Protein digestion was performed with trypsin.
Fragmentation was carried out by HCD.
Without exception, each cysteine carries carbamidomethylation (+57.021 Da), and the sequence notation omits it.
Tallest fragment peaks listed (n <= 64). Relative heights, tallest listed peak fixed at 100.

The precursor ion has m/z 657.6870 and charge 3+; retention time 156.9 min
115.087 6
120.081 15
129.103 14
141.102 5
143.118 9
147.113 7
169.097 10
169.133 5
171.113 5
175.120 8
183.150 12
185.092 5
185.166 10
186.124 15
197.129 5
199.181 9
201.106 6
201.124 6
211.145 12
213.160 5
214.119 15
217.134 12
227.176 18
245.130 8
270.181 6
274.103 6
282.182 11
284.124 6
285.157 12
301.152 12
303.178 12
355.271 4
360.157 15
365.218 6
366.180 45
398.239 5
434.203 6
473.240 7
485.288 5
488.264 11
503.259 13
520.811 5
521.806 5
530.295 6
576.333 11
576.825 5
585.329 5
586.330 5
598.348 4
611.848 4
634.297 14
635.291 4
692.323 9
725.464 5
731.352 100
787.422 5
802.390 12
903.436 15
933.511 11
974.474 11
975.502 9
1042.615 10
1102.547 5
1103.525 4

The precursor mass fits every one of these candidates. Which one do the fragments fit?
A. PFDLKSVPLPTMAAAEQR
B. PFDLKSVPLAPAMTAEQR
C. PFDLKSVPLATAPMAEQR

Option C.

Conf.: 99%
Peaks accounted for: 175.12 y1 | 303.18 y2 | 503.26 y4 | 634.30 y5 | 731.35 y6 | 366.18 y6^2 | 802.39 y7 | 903.44 y8 | 974.47 y9 | 245.13 b2 | 360.16 b3 | 473.24 b4 | 585.33 b11^2 | 576.33 b11-18^2 | 576.83 b11-17^2 | 611.85 b12-18^2 | 217.13 a2 | 141.10 internal-AP-28 | 169.10 internal-AP | 169.13 internal-VP-28 | 183.15 internal-PL-28 | 197.13 internal-VP | 211.15 internal-PL | 282.18 internal-PLA | 120.08 immonium F